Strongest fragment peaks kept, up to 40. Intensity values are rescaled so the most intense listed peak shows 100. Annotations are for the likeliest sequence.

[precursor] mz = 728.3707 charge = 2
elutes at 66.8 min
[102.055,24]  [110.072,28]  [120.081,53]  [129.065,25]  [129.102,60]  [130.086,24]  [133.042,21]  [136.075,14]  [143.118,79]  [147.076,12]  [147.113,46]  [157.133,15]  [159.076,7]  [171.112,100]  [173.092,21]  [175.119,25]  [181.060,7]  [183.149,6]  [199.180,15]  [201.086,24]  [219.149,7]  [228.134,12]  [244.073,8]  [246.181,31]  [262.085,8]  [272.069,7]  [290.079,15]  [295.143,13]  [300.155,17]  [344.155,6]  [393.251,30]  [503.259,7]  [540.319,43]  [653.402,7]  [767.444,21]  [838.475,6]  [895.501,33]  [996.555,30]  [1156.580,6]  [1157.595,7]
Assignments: y1 = 147.11, y2 = 246.18, y3 = 393.25, y4 = 540.32, y5 = 653.40, y6 = 767.44, y7 = 838.48, y8 = 895.50, y9 = 996.56, y10 = 1156.58, b2 = 171.11, b3 = 300.16, y1-H2O = 129.10, y1-NH3 = 130.09, a2 = 143.12, internal-GA = 129.07, internal-TG = 159.08, internal-AE-CO = 173.09, internal-AE = 201.09, internal-NI = 228.13, internal-C[Carbamidomethyl]T-H2O = 244.07, internal-C[Carbamidomethyl]T = 262.09, internal-EC[Carbamidomethyl]-H2O = 272.07, internal-EC[Carbamidomethyl] = 290.08, internal-FF = 295.14, internal-TGAN = 344.16, E immonium = 102.06, F immonium = 120.08, C(cam) immonium = 133.04
Call: VAEC[Carbamidomethyl]TGANIFFVK - almost certain, 99%
Modified residues: carbamidomethylation on C4 | Formula: C66H102N16O19S | Calculated monoisotopic mass: 1454.7228 Da | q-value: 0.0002 | Source protein: Branched-chain-amino-acid aminotransferase (ilvE, A0A1I7MYP2) | Position in protein: 192-204 | Order not fixed by the main ion series: V1-A2

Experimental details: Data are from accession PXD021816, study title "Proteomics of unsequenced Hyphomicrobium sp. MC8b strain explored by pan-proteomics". Organism of origin: Hyphomicrobium sp. MC8b. Digestion protease: trypsin. The experiment used Q Exactive HF as its mass spectrometer.